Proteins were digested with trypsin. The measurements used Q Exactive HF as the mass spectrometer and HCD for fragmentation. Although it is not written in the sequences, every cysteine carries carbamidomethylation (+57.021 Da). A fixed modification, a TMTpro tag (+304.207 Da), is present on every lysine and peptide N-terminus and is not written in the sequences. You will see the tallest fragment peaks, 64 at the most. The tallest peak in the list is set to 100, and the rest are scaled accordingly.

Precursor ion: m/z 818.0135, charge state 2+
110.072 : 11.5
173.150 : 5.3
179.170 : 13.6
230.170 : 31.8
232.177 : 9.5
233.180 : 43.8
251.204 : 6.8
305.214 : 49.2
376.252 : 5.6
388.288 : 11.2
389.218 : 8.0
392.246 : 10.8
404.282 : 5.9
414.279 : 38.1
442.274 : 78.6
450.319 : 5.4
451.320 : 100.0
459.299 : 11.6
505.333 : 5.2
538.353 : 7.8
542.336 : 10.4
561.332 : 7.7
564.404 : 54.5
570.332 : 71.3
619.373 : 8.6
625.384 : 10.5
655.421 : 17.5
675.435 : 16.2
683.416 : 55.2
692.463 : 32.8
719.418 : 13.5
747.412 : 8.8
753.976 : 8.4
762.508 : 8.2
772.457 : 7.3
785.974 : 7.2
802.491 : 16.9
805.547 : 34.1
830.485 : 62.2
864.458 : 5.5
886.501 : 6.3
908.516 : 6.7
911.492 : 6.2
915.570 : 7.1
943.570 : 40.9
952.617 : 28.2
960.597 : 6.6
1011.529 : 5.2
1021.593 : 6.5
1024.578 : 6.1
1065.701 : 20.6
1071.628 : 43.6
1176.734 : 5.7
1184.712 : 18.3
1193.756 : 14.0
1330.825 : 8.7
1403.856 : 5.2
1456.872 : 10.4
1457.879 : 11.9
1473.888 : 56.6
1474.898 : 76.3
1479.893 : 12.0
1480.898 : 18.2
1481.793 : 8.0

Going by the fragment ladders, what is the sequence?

At charge 2+, a precursor m/z of 818.0135 gives a neutral mass of 1634.012 Da.

y-ion ladder, read starting at the C-terminus, from H2O plus a proton (19.018):
y1 451.320: +432.302 = K(+304.21)
y2 564.404: +113.084 = L/I
y3 692.463: +128.059 = Q
y4 805.547: +113.084 = L/I
y5 952.617: +147.070 = F
y6 1065.701: +113.084 = L/I
y7 1193.756: +128.055 = Q
Subtract the last y ion from the whole peptide (MH+): 441.26 = H with the terminal +304.21

With a proton (1.007) as the starting point, the b ladder from the N-terminus reads:
b1 442.274: +441.267 = H with the terminal +304.21
b2 570.332: +128.058 = Q
b3 683.416: +113.084 = L/I
b4 830.485: +147.069 = F
b5 943.570: +113.085 = L/I
b6 1071.628: +128.058 = Q
b7 1184.712: +113.084 = L/I
MH+ minus water minus the last b ion: 432.30 = K(+304.21)

Spectrum assigned to HQLFLQLK (calc. 1634.016 Da). Note that the steps do not separate L from I.

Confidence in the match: 0.99
Ion assignments: 451.32 -> y1 | 564.40 -> y2 | 692.46 -> y3 | 805.55 -> y4 | 952.62 -> y5 | 1065.70 -> y6 | 1193.76 -> y7 | 442.27 -> b1 | 570.33 -> b2 | 683.42 -> b3 | 830.49 -> b4 | 943.57 -> b5 | 1071.63 -> b6 | 1184.71 -> b7 | 675.44 -> y3-NH3 | 1176.73 -> y7-NH3 | 414.28 -> a1 | 542.34 -> a2 | 655.42 -> a3 | 802.49 -> a4 | 915.57 -> a5 | 389.22 -> internal-QLF | 110.07 -> immonium H | 305.21 -> whole tag